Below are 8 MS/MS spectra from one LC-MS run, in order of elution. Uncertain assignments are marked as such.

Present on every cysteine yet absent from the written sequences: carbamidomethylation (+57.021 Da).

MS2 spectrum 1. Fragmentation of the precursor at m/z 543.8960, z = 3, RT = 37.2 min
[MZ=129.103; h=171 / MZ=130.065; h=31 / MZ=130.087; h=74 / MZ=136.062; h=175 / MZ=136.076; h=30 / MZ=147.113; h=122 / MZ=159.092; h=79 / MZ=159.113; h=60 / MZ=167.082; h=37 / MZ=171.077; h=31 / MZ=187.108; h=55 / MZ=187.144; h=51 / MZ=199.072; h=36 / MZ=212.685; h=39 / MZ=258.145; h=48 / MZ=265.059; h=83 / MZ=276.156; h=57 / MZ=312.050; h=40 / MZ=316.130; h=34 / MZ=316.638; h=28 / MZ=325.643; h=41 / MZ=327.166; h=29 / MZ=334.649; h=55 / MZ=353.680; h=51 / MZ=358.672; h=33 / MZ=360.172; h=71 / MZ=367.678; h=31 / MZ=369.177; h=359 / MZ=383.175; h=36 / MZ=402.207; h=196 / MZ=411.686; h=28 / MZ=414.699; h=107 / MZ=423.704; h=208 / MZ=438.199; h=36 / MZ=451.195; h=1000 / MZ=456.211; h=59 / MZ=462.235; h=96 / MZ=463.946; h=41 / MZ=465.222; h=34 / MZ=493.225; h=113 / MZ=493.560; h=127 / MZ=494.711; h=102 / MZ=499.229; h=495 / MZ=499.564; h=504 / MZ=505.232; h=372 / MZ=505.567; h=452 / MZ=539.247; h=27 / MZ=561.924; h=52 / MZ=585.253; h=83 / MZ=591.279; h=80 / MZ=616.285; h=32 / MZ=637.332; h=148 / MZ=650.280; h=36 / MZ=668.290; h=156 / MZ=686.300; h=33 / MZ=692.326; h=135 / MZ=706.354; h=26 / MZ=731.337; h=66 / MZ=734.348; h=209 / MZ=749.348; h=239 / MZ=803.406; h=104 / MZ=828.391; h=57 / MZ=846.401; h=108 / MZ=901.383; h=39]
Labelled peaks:
129.103 y1-H2O
130.087 y1-NH3
147.113 y1
159.092 Imm-W
199.072 b2-H2O
258.145 y2-H2O
276.156 y2
327.166 b3-H2O
414.699 y7-H2O²⁺
423.704 y7²⁺
456.211 b4-H2O
462.235 y3
465.222 y8-H3PO4²⁺
585.253 b5-H2O
591.279 y4
686.300 b6-H3PO4
692.326 y5
731.337 y6-H2O
749.348 y6
828.391 y7-H2O
846.401 y7
Candidates: {"ESKEET(ph)PGTEWEK": 0.95, "ES(ph)KEETPGTEWEK": 0.05}
From protein: Clathrin light chain B (CLTB, P09497)
Residues whose order the peaks leave open: E1-T6

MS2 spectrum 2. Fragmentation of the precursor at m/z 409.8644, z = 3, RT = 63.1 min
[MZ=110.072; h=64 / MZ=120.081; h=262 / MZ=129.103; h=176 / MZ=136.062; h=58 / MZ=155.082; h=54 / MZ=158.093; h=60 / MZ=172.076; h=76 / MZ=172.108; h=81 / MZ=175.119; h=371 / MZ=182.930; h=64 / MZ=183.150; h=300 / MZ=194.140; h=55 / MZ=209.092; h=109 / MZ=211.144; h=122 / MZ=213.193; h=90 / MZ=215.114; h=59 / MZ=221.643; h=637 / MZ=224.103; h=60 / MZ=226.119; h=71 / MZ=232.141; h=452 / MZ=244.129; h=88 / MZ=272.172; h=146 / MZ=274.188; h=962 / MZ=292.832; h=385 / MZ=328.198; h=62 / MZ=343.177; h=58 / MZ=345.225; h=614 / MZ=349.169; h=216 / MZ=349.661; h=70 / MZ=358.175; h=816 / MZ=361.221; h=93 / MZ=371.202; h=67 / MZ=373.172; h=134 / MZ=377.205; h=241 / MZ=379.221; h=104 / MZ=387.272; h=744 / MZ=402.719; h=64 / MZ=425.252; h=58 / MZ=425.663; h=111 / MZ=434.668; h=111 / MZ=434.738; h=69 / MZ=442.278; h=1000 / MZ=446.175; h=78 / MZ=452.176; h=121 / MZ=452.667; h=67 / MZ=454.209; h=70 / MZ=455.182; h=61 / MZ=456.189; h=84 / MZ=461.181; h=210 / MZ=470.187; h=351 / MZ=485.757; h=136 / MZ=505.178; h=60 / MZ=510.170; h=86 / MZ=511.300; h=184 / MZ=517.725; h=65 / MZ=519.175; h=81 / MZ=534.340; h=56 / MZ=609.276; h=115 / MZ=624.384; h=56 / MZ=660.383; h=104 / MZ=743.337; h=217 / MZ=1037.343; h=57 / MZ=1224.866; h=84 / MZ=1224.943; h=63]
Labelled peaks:
120.081 Imm-F
158.093 y1-NH3
175.119 y1
194.140 y3²⁺
226.119 b2-H2O
244.129 b2
274.188 y2
373.172 b3
377.205 precursor-H3PO4³⁺
379.221 y7-H3PO4²⁺
387.272 y3
534.340 y4
660.383 y6-H3PO4
743.337 b7-H3PO4
Candidates: {"DKEPGS(ph)FIVR": 0.99}
From protein: Tensin-3 (TNS3, Q68CZ2)
Residues whose order the peaks leave open: D1-K2, P4-S6

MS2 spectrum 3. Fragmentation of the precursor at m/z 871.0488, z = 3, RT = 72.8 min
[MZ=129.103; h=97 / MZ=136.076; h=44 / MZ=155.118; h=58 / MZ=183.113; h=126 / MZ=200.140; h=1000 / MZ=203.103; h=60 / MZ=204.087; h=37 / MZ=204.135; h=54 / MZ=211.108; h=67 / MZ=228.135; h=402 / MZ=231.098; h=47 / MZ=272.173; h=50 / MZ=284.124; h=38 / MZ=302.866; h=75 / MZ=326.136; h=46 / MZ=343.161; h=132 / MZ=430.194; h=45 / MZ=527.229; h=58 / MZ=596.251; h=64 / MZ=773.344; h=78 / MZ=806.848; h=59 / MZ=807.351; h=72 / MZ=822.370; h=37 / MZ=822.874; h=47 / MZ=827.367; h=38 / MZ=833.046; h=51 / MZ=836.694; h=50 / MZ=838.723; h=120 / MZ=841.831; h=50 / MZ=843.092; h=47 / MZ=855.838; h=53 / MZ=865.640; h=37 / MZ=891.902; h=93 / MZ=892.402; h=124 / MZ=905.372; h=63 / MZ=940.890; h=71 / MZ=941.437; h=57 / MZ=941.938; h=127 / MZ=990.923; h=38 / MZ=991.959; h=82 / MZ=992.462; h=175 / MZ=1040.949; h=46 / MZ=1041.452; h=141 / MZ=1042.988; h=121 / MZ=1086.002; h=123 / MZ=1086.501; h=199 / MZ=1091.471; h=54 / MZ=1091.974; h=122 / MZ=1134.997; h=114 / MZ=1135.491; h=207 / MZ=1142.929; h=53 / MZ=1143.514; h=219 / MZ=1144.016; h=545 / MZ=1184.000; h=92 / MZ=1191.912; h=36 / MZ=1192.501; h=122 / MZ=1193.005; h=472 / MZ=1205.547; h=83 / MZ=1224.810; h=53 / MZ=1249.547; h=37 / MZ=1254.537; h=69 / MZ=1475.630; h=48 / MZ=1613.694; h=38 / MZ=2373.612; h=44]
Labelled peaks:
129.103 y1-H2O
136.076 Imm-Y
200.140 a2
203.103 int. TT
204.135 y2
211.108 b2-NH3
228.135 b2
326.136 b3-NH3
343.161 b3
430.194 b4
527.229 y4
596.251 y5-H3PO4
806.848 y13-H3PO4²⁺
807.351 y13-H3PO4²⁺ 13C
855.838 y13²⁺
891.902 y15-H3PO4²⁺
892.402 y15-H3PO4²⁺ 13C
905.372 y14²⁺
940.890 y15²⁺
941.437 y16-H3PO4²⁺
941.938 y16-H3PO4²⁺ 13C
991.959 y17-H3PO4²⁺
992.462 y17-H3PO4²⁺ 13C
1040.949 y17²⁺
1086.002 y19-H3PO4²⁺
1086.501 y19-H3PO4²⁺ 13C
1091.471 y18²⁺
1091.974 y18²⁺ 13C
1134.997 y19²⁺
1135.491 y19²⁺ 13C
1143.514 y20-H3PO4²⁺
1144.016 y20-H3PO4²⁺ 13C
1192.501 y20²⁺
1475.630 y12-H3PO4
Candidates: {"NLDSTTVAVHGEEIYCKS(ph)CYGK": 0.99}
From protein: Cysteine and glycine-rich protein 1 (CSRP1, P21291)
Residues whose order the peaks leave open: N1-L2, T6-V7, H10-S18, C19-Y20, G21-K22

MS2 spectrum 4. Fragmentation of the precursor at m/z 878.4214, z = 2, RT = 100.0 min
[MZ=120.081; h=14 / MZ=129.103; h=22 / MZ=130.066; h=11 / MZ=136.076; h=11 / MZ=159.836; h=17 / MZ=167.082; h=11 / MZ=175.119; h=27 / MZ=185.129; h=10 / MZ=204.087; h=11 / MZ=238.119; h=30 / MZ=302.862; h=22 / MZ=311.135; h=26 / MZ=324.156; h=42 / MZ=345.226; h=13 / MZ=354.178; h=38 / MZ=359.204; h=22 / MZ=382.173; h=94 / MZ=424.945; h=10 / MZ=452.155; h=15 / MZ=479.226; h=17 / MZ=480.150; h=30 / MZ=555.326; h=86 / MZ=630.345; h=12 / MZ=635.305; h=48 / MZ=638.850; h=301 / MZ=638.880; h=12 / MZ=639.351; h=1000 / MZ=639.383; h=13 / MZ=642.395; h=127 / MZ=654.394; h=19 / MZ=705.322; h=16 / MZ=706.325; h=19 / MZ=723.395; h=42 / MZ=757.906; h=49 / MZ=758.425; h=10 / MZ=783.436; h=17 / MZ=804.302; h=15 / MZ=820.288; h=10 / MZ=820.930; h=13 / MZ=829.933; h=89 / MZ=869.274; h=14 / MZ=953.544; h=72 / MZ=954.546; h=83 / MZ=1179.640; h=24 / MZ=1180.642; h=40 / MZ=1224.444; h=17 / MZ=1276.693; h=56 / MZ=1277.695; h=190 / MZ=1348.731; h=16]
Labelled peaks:
175.119 y1
311.135 b4-H3PO4
324.156 int. PPE
345.226 y3
382.173 b5-H3PO4
452.155 a5
479.226 b6-H3PO4
480.150 b5
635.305 int. PPEPVD
638.850 y12²⁺
642.395 y6
705.322 b8-H3PO4
953.544 y9
954.546 y9 13C
1179.640 y11
1276.693 y12
Candidates: {"SGS(ph)PAPPEPVDPSLGLR": 0.65, "S(ph)GSPAPPEPVDPSLGLR": 0.25}
From protein: BAI1-associated protein 3 (BAIAP3, O94812)

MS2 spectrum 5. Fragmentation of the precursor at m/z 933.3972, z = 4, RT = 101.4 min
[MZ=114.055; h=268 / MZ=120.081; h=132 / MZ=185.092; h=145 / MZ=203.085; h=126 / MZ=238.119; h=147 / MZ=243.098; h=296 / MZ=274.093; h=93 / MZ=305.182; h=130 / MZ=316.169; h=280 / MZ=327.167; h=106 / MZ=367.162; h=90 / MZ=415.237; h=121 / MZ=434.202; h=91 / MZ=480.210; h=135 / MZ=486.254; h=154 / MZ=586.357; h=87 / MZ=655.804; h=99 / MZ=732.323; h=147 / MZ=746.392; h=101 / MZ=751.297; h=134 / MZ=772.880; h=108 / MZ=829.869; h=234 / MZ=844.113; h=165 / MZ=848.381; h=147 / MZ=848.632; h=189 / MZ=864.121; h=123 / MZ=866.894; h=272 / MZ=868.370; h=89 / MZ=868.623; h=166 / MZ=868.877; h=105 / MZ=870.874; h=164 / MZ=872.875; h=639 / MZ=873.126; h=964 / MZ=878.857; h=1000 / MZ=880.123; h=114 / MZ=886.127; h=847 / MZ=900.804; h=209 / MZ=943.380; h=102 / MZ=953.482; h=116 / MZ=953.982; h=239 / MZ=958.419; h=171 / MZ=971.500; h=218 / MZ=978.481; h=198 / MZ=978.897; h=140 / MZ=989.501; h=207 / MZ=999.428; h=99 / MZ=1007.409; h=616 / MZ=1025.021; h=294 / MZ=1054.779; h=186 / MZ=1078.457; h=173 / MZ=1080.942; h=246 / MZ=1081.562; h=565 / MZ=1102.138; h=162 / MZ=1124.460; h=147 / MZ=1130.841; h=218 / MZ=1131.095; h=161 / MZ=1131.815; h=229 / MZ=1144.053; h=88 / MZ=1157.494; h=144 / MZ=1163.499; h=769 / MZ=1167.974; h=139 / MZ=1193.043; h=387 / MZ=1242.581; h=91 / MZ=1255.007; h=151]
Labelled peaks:
120.081 Imm-F
305.182 y3
367.162 b4-H3PO4
486.254 y10²⁺
586.357 y6
732.323 y16²⁺
746.392 y7
953.482 y10-H2O
971.500 y10
Candidates: {"AEPS(ph)AATQSHSISSSSFGAEPSAPGGGGS(ph)PGACPALGTK": 0.10, "AEPSAATQSHSISSSSFGAEPS(ph)APGGGGS(ph)PGACPALGTK": 0.05, "AEPSAAT(ph)QSHSISSSSFGAEPSAPGGGGS(ph)PGACPALGTK": 0.05, "AEPSAATQSHS(ph)ISSSSFGAEPSAPGGGGS(ph)PGACPALGTK": 0.05}

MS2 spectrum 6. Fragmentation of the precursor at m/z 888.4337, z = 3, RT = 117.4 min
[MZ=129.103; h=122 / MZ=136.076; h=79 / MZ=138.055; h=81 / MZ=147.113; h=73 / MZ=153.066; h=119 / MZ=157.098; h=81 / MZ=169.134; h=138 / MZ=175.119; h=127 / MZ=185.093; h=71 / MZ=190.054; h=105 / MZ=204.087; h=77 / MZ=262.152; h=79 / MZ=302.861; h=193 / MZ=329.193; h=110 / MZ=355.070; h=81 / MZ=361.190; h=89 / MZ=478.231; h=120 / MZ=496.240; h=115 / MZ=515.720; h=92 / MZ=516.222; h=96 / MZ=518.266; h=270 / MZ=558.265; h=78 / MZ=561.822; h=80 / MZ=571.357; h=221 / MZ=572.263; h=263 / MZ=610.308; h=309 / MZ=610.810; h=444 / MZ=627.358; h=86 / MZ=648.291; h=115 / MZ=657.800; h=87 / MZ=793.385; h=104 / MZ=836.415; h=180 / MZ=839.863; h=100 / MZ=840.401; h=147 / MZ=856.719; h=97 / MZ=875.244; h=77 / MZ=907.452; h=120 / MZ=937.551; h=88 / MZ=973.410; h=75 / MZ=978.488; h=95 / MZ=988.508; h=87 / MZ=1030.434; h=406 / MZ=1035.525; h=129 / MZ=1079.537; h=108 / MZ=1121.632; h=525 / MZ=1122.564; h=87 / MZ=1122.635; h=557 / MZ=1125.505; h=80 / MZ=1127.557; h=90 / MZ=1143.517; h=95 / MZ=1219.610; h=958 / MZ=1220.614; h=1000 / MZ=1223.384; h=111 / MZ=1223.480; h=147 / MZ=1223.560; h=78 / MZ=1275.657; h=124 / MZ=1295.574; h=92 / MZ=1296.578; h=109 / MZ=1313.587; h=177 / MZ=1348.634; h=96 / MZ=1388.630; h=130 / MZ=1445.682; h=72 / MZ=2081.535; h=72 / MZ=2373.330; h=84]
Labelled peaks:
175.119 y1
262.152 y2
496.240 b5-H2O
518.266 y9²⁺
571.357 y5
610.308 y11²⁺
610.810 y11²⁺ 13C
937.551 y9-H3PO4
973.410 b9
1030.434 b10
1035.525 y9
1121.632 y11-H3PO4
1122.564 y10
1122.635 y11-H3PO4 13C
1125.505 b11-H2O
1143.517 b11
1219.610 y11
1220.614 y11 13C
1313.587 b13-H2O
Candidates: {"EPTSVSENEGISTIPSPVTS(ph)PVLSR": 0.75, "EPTSVSENEGISTIPSPVT(ph)SPVLSR": 0.15}
From protein: Phospholipase DDHD1 (DDHD1, Q8NEL9)

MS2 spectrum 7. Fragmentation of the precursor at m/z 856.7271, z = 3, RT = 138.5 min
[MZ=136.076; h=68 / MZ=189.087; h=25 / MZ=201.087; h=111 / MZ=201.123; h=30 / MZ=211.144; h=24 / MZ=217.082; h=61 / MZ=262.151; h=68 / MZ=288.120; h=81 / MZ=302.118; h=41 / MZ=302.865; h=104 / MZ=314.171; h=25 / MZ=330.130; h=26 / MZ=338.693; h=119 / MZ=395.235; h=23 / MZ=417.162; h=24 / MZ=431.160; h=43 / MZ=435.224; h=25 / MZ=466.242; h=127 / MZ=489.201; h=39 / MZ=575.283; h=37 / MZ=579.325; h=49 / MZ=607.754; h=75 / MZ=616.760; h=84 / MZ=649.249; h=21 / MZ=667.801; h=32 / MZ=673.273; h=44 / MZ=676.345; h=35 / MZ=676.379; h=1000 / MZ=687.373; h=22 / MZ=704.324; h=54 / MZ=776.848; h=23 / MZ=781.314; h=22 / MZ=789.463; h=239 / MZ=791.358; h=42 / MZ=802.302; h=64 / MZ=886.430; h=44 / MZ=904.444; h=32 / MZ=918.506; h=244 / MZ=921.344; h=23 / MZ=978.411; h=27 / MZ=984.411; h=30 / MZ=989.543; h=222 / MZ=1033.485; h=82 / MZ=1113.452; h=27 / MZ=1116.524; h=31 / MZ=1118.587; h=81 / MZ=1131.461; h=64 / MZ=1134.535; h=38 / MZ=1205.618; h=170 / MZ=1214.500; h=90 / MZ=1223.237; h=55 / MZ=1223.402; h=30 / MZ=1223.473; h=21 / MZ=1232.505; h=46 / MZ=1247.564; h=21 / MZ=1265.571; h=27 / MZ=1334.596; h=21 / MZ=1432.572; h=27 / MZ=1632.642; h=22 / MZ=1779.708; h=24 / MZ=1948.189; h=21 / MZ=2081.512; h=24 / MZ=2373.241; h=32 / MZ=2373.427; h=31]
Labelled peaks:
136.076 Imm-Y
189.087 int. ES-CO
201.087 int. AE
201.123 b2
211.144 int. LP
217.082 int. ES
262.151 y2
288.120 int. AES
314.171 int. AEL
330.130 int. EAE
338.693 y6²⁺
395.235 y7²⁺
417.162 int. SEAE
435.224 b4
466.242 y4
575.283 b6-H3PO4
579.325 y5
676.379 y6
704.324 b7-H3PO4
789.463 y7
791.358 b8-H3PO4
802.302 b7
904.444 b9-H3PO4
918.506 y8
984.411 b9-H2O
989.543 y9
1033.485 b10-H3PO4
1113.452 b10-H2O
1118.587 y10
1131.461 b10
1134.535 b11-H3PO4
1205.618 y11
1214.500 b11-H2O
1232.505 b11
1265.571 b12-H3PO4
1432.572 b13-H2O
1632.642 b15-H2O
1779.708 b16
Candidates: {"LSYAS(ph)AESLETMSEAELPLGFSR": 0.98}
From protein: SRC kinase signaling inhibitor 1 (SRCIN1, Q9C0H9)
Residues whose order the peaks leave open: L1-S2, Y3-A4, S5-E7, S8-E10, G20-F21, S22-R23

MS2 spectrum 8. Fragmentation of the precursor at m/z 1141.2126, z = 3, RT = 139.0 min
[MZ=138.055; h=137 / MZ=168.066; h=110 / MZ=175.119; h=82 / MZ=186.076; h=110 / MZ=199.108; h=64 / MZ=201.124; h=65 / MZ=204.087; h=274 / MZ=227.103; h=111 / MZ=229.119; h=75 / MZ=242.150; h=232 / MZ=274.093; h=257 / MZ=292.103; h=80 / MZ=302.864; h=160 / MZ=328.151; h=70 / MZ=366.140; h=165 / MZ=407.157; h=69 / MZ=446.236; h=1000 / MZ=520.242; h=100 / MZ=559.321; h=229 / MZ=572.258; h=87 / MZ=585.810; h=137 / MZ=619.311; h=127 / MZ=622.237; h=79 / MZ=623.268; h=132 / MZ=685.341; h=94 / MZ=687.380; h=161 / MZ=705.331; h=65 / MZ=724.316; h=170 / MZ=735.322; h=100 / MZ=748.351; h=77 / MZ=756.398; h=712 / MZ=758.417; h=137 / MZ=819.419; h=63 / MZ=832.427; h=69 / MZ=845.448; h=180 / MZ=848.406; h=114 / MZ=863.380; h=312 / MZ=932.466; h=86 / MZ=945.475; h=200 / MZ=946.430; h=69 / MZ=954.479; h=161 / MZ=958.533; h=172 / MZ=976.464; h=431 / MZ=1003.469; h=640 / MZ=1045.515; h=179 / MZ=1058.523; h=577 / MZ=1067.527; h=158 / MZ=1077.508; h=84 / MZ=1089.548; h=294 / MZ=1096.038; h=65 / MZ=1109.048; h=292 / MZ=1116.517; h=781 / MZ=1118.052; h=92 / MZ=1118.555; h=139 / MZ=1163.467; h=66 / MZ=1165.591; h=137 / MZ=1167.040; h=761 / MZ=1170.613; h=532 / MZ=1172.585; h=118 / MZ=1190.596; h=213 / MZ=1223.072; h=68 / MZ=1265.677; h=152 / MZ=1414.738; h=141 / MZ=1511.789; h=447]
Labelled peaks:
175.119 y1
199.108 int. TP
201.124 int. LS
227.103 int. PE
229.119 int. VE
242.150 b2
328.151 int. TPE
407.157 int. QYD
446.236 y4
520.242 b4
559.321 y5
585.810 y11²⁺
619.311 b5
687.380 y6
748.351 b6
756.398 y14²⁺
758.417 y7
845.448 y8
863.380 b7
946.430 y17-NH3²⁺
954.479 y18-H3PO4²⁺
958.533 y9
976.464 b8
1003.469 y18²⁺
1067.527 y20-H3PO4²⁺
1089.548 b9
1116.517 y20²⁺
1118.052 y21-H3PO4²⁺
1118.555 y21-H3PO4²⁺ 13C
1167.040 y21²⁺
1170.613 y11
1172.585 b10-H2O
1190.596 b10
1414.738 y13
1511.789 y14
Candidates: {"LQYDVEDIITPEPETS(ph)PPFPDLSAQLPSSR": 0.90, "LQYDVEDIITPEPET(ph)SPPFPDLSAQLPSSR": 0.10}
From protein: Syntaxin-binding protein 5-like (STXBP5L, Q9Y2K9)
Residues whose order the peaks leave open: L1-Q2, Y3-D4, P11-E12, P13-S16, P18-F19, P20-D21, P27-S29

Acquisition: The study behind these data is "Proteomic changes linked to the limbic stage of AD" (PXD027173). organism=Homo sapiens. The sample: material: brain tissue, entorhinal cortex; clinical group: Alzheimer's disease (Braak stage III-IV); extract: Fe(III)-IMAC phosphopeptide enrichment. Cleaved with trypsin. Instrument: Q Exactive HF, HCD.